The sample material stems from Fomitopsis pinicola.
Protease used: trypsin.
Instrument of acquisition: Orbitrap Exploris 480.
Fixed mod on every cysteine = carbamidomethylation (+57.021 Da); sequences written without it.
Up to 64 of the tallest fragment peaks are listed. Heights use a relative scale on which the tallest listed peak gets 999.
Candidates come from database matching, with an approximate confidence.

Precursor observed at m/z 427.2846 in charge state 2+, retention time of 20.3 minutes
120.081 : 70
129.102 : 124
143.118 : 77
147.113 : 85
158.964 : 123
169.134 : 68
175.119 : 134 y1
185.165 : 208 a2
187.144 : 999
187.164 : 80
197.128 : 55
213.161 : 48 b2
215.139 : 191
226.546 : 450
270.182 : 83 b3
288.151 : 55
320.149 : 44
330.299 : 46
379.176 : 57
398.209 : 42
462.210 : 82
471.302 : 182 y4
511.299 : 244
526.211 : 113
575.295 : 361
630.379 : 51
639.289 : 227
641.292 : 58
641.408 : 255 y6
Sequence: LVGLPAKR
Assignment confidence: fairly high
Mods: none; Elemental formula: C39H72N12O9; Precursor mass error: +0.1 ppm; Matched intensity: 20%